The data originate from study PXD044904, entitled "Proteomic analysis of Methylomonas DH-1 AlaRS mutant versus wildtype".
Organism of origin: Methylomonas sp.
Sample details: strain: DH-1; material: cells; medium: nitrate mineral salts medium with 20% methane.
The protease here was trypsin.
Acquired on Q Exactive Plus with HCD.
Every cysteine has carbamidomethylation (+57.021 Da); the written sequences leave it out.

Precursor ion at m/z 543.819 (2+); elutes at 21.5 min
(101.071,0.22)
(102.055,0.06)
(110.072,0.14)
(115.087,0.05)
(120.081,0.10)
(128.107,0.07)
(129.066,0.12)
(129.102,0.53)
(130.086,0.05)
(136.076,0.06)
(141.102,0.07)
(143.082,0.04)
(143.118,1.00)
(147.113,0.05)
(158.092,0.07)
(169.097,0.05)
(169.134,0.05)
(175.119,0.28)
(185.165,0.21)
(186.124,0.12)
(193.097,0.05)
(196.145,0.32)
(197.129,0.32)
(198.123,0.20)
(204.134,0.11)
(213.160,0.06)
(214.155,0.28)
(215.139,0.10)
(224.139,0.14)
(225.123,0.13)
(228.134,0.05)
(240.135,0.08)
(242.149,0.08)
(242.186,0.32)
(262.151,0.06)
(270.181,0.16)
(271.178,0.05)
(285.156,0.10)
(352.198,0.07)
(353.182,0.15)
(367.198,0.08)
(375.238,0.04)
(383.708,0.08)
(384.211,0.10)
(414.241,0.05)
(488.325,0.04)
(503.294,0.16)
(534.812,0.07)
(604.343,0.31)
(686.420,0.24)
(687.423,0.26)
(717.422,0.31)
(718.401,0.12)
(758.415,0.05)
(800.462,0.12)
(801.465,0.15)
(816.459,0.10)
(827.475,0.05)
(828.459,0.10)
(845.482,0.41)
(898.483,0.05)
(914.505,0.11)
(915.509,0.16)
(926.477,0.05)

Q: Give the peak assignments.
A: 175.119 is y1; 503.294 is y4; 604.343 is y5; 717.422 is y6; 845.482 is y7; 242.149 is b2; 158.092 is y1-NH3; 271.178 is y2-NH3; 827.475 is y7-H2O; 828.459 is y7-NH3; 414.241 is y7-H2O++; 224.139 is b2-H2O; 225.123 is b2-NH3; 352.198 is b3-H2O; 353.182 is b3-NH3; 101.071 is a1; 214.155 is a2; 534.812 is precursor-H2O++

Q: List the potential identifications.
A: QIQLTSQLR - 99%